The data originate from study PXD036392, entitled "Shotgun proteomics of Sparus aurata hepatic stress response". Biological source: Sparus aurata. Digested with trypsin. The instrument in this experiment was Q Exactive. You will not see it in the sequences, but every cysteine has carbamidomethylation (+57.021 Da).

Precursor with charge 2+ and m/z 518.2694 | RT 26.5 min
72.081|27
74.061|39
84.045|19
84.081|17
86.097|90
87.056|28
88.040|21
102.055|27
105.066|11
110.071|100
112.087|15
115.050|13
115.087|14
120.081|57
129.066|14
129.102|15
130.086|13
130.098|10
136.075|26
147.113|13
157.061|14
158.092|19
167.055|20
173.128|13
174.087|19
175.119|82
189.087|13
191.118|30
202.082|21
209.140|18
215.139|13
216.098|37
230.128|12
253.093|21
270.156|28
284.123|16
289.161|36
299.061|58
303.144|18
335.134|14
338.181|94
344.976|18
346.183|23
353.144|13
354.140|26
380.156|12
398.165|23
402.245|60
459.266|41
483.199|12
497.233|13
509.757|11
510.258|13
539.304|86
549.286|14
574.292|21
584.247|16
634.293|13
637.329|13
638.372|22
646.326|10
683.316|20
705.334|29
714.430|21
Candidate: [-17.0265]-QATNVHINR, probability 0.99
Modifications: cyclisation to pyroglutamate on the N-terminus | Theoretical neutral mass: 1034.5257 Da | Share of listed intensity explained: 44% | Bond coverage: 6 of 8 | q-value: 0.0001 | Species: Sparus aurata | Order not fixed by the main ion series: Q1-T3
Interpreted peaks:
immonium H	110.071
immonium L/I	86.097
y(4)+	539.304
y(1)+	175.119
y(3)+	402.245
immonium T	74.061
y(2)+	289.161
y(4)++	270.156
immonium N	87.056
immonium V	72.081
b(4)+	398.165
y(5)+	638.372
a(1)+	84.045
y(1)-NH3+	158.092
b(3)+	284.123
immonium R-NH3	112.087
prec-NH3++ isotope	510.258
b(5)+	497.233
b(6)+	634.293
b(4)-H2O+	380.156
prec-NH3++	509.757
Apparently also in the isolation window: NSEMDIGNR (2+), giving b(2)+ 202.082, y(3)+ 346.183, y(4)+ 459.266, y(5)+ 574.292, y(6)+ 705.334